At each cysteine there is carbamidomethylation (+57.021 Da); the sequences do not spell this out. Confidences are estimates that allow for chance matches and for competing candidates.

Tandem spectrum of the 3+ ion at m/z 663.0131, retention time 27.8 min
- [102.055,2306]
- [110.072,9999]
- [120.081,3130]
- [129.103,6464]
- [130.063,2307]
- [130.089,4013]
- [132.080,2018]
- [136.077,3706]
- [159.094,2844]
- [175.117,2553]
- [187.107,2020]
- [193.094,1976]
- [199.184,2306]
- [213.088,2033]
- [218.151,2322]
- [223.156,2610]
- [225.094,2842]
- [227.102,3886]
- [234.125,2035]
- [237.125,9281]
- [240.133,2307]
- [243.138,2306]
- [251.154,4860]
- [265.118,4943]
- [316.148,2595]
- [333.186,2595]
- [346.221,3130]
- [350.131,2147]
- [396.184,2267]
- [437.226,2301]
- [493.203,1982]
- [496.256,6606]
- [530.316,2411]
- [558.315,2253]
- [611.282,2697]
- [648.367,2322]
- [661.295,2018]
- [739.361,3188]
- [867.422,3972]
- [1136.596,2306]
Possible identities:
1) HLLVDSGEGLVQKDYTGR | 0.90
Intensity explained: 39%
Cleavages seen: 8 of 17
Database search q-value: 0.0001
Protein match: Polymeric immunoglobulin receptor (PIGR, P01832)
Position in protein: 392-409
Observed mass: 1986.017 Da
Ions assigned: 102.06 (immonium E), 110.07 (immonium H), 136.08 (immonium Y), 175.12 (y1), 223.16 (a2), 251.15 (b2), 333.19 (y3), 346.22 (b3-H2O), 496.26 (y4), 611.28 (y5), 739.36 (y6), 867.42 (y7), 1136.60 (y10)

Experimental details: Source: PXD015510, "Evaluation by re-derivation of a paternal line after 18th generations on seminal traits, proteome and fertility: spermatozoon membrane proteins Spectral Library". Sample from Oryctolagus cuniculus cuniculus. Experimental condition: strain: paternal line R; material: spermatozoa. Digestion protease: trypsin. Measurements were performed with TripleTOF 5600 as the instrument.